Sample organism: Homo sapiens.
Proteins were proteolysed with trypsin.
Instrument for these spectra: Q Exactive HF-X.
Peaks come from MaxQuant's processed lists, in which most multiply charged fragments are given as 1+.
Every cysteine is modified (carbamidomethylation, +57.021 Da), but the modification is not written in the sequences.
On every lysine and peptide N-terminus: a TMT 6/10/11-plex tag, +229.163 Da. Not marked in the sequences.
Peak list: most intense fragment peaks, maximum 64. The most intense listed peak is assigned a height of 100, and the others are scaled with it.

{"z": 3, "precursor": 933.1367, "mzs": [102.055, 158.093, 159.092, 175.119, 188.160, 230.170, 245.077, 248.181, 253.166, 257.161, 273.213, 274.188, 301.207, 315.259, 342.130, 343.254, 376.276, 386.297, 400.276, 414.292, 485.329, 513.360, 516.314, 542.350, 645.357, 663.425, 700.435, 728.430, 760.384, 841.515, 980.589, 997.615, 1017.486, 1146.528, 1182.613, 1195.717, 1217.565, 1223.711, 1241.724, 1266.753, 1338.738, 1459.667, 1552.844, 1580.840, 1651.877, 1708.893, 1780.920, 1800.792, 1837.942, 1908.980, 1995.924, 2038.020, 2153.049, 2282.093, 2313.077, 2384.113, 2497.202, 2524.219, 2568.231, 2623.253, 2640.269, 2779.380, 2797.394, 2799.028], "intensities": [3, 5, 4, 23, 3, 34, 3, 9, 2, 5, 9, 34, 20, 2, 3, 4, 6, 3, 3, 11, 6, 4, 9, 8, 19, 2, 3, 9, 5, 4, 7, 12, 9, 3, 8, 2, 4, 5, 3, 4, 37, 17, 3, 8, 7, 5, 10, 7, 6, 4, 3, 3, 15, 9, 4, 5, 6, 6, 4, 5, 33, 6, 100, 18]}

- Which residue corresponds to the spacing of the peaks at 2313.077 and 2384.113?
  The separation is 71.036, consistent with alanine (A) at residue mass 71.037.

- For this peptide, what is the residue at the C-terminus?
  Arginine, symbol R.

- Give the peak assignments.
  175.119	y1 +R
274.188	y2 +V
516.314	y4 +LE
645.357	y5 +E
760.384	y6 +D
1017.486	y9 +GAE
1146.528	y10 +E
1217.565	y11 +A
1459.667	y14 +GGQ
1800.792	y17 +PED
2313.077	y21
2384.113	y22 +A
2497.202	y23 +L
301.207	b1 +A
414.292	b2 +L
485.329	b3 +A
542.350	b4 +G
728.430	b5 +W
841.515	b6 +L
997.615	b7 +R
1223.711	b9 +PE
1338.738	b10 +D
1580.840	b13 +GGQ
1651.877	b14 +A
1780.920	b15 +E
1837.942	b16 +G
1908.980	b17 +A
2038.020	b18 +E
2153.049	b19 +D
2282.093	b20 +E
2524.219	b22 +LE
158.093	y1-NH3
257.161	y2-NH3
980.589	b7-NH3
273.213	a1
386.297	a2
700.435	a5
1195.717	a9
1552.844	a13
2797.394	precursor
245.077	int(ED)
342.130	int(PED)
102.055	immonium E
159.092	immonium W
230.170	intact tag

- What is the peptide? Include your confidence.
  ALAGWLRPEDGGQAEGAEDELEVR [0.99]

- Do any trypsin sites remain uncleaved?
  None were missed.

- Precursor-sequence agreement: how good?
  Against the calculated m/z of 933.1367, the error is 0.0 ppm.